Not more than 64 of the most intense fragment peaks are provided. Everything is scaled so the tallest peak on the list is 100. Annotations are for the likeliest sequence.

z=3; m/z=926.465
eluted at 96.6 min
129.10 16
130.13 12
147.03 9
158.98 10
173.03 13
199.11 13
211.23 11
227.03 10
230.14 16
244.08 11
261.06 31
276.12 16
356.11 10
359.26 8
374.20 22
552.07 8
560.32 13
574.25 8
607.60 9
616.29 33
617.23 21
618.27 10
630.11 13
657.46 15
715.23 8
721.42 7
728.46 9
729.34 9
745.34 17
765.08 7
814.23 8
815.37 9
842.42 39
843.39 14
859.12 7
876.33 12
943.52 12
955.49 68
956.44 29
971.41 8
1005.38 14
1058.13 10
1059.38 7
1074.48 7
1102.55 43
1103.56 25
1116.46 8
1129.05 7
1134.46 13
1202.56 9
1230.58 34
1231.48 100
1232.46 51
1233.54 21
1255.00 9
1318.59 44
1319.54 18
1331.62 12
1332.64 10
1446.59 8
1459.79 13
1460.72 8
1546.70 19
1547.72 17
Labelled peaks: y1 +K 147.03; y2 +N 261.06; y3 +I 374.20; y4 +W 560.32; y5 +G 617.23; y6 +Q 745.34; y7 +M 876.33; y8 +E 1005.38; y9 +E 1134.46; y10 +P 1231.48; y11 +S 1318.59; y12 +Q 1446.59; y18^2+ 1074.48; b2 +TA 173.03; b5 +DWR 630.11; b6 +V 729.34; b7 +L 842.42; b8 +L 955.49; b9 +F 1102.55; b9^2+ 552.07; b10 +Q 1230.58; b11 +T 1331.62; b12 +Q 1459.79; b13 +S 1546.70; y1-H2O 129.10; y2-NH3 244.08; y9-H2O 1116.46; b11-H2O^2+ 657.46; b12-H2O^2+ 721.42; y3-H2O or b6-H2O^2+ 356.11; y10^2+ or b10^2+ 616.29; b20^2+ or a10 1202.56; Imm-W 158.98; y5 13C 618.27; b7 13C 843.39; b8 13C 956.44; b9 13C 1103.56; y10 13C 1232.46; y11 13C 1319.54; b11 13C 1332.64; b12 13C 1460.72
Candidate peptides:
1. TADWRVLLFQTQSPEEMQGWINK, secure
Modified residues: none
Share of listed intensity explained: 78%
Cleavages seen: 19 of 22
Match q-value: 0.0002
Source protein: PH and SEC7 domain-containing protein 3 (Psd3, Q2PFD7)
Taxon: Mus musculus
Precursor neutral mass: 2776.373 Da
Residues whose order the peaks leave open: T1-A2, D3-R5

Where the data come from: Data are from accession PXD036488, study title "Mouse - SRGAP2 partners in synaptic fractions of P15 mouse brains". The sample was sourced from Mus musculus. Sample details: strain: Swiss; material: brain synaptic membrane fraction; time: postnatal day 15; extract: co-immunoprecipitation, on-bead tryptic digest. Proteins were subjected to digestion with trypsin. Instrument: Orbitrap Fusion (fragmentation by HCD). The fragment scans are low resolution (about ±0.5 m/z).